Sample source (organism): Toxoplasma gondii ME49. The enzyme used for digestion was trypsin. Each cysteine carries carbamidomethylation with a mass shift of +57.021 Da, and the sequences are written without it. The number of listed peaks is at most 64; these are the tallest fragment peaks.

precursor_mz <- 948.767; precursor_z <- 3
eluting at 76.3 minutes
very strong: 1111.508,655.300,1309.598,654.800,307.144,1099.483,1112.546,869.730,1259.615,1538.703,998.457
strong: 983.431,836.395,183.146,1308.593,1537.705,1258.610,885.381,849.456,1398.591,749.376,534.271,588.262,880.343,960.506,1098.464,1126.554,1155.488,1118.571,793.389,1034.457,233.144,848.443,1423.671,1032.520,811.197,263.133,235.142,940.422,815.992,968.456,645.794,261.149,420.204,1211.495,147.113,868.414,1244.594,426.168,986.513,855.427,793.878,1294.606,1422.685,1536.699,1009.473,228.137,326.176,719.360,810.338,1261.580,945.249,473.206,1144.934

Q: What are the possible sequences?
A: FIDEHNELLFYDPLDM(ox)SSQNICK
Conf.: almost certain
Not ruled out: none close

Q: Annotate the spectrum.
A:
- 147.113: y1
- 307.144: y2
- 426.168: internal-FYD
- 473.206: internal-PLDM(ox)
- 534.271: y4
- 645.794: y11-H2O++
- 654.800: y11++
- 655.300: y11++ isotope
- 836.395: y7
- 885.381: b7
- 983.431: y8
- 998.457: b8
- 1034.457: y9-CH4SO
- 1098.464: y9
- 1244.594: y11-CH4SO
- 1258.610: b10
- 1259.615: b10 isotope
- 1308.593: y11
- 1536.699: b12
- 1537.705: b12 isotope
- 1538.703: b12 2nd isotope

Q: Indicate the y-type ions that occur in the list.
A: y1, y2, y4, y7, y8, y9 and y11.

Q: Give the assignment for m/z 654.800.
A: m/z 654.800 is due to y11++, that is, the last 11 residues (PLDMSSQNICK), charge 2+.

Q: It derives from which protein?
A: pyruvate carboxylase (TGME49_284190, S8F846), residues 663 to 685.

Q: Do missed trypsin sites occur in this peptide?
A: No.